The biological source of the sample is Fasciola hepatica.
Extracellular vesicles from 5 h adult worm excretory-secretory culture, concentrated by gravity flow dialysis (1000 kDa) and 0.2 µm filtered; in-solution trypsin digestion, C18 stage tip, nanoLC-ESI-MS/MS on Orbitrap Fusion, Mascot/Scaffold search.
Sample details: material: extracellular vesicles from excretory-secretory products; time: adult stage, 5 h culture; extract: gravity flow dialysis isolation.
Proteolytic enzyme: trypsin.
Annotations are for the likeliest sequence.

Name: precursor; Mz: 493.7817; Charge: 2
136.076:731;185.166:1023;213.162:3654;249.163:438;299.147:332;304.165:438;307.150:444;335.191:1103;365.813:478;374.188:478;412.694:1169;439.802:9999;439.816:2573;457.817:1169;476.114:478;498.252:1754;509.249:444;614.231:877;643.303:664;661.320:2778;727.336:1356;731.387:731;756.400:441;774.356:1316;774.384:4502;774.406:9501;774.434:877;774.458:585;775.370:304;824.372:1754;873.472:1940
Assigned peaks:
136.076	Imm-Y
185.166	a2
213.162	b2
335.191	y3
498.252	y4
643.303	y5-H2O
661.320	y5
756.400	y6-H2O
774.406	y6
873.472	y7
Suggested sequence: LVLYYSTK (99%)
PTMs: none; Formula: C48H75N9O13; Precursor error: +0.4 ppm; Cleavages seen: 5 of 7; Protein's organism: Fasciola hepatica; Precursor neutral mass: 985.549 Da